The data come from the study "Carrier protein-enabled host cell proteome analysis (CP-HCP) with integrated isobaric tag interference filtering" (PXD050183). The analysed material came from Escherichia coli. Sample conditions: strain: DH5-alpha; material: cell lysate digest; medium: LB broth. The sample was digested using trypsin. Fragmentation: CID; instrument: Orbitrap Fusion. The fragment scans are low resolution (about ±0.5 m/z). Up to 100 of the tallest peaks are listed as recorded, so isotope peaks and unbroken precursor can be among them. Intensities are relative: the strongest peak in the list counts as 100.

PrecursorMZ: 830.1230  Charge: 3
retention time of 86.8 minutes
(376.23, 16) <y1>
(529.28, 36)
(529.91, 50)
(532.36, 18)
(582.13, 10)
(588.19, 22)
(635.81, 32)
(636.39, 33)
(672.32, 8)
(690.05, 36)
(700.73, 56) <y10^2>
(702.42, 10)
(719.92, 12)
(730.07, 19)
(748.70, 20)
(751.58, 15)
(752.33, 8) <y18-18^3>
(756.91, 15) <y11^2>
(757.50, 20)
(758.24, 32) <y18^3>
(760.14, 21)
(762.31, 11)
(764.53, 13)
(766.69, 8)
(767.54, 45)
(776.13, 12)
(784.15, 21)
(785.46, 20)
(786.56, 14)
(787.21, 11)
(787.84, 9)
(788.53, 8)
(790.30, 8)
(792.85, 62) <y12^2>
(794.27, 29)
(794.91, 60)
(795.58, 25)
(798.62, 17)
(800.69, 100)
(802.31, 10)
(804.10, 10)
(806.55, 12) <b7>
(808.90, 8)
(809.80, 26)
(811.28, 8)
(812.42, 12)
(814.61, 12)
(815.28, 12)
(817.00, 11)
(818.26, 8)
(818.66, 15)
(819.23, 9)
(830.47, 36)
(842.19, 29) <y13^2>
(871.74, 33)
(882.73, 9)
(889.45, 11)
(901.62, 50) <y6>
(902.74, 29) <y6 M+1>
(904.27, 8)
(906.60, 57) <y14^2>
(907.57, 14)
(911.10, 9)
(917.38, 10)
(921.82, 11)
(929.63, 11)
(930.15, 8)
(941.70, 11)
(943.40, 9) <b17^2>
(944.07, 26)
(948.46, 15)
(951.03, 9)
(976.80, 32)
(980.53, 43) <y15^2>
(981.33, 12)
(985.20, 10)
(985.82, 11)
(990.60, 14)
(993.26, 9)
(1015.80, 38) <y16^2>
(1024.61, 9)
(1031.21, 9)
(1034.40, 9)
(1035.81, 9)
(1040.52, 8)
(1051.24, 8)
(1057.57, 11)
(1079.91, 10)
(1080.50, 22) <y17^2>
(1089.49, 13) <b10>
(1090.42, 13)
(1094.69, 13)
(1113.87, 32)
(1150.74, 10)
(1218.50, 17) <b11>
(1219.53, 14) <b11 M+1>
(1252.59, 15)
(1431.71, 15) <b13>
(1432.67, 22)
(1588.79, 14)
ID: SELEAFEVALENVRPTVEVK(+229.16)
Estimated confidence: almost certain
Alternatives: nothing close
Chemical formula: C108[13C]4H183N26[15N]O36; Monoisotopic mass: 2487.3424 Da; Matched intensity: 28%; Cleavages seen: 14 of 19; Protein match: Small ribosomal subunit protein uS7 (rpsG, P66607); Position in protein: 57-76; Protein's organism: Escherichia coli; Precursor neutral mass: 2487.347 Da; Residues the ladder does not order: S1-E2, N12-V13, P15-V17, E18-V19